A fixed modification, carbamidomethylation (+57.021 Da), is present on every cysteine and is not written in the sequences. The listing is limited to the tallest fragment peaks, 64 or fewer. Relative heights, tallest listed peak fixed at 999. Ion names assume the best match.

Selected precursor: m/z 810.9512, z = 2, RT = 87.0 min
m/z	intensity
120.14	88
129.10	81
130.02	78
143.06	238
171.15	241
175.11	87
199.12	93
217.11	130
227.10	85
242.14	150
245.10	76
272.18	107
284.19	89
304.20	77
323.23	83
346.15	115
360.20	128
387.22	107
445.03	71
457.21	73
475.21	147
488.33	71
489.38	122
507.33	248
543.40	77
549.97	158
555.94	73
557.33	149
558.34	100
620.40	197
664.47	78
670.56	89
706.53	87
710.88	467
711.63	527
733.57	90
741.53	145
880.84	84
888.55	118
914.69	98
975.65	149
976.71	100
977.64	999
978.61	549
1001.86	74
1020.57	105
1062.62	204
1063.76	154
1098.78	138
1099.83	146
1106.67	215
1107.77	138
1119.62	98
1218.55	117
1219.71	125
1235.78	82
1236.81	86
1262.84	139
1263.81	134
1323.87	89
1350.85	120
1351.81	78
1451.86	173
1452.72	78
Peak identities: 175.11: y1 +R | 557.33: y5 | 670.56: y6 +L | 741.53: y7 +A | 888.55: y8 +F | 445.03: y8 2+ | 975.65: y9 +S | 488.33: y9 2+ | 1062.62: y10 +S | 733.57: b8 | 171.15: b2-H2O | 242.14: b3-H2O | 1262.84: y12 or b13 | 120.14: immonium F | 976.71: y9 13C | 1063.76: y10 13C
Assignment: STAVSLSSFALPTLAR
P(correct): 90%
Mods: none; Precursor mass error: -0.3 ppm; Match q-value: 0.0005; Protein match: GTPase Der (TGME49_211480, A0A125YXC6); Location: 881-896; Taxon: Toxoplasma gondii

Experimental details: The sample was taken from Toxoplasma gondii. Digestion enzyme: trypsin. Data acquired on Orbitrap Eclipse. Expect fragment mass errors of up to 0.5 m/z.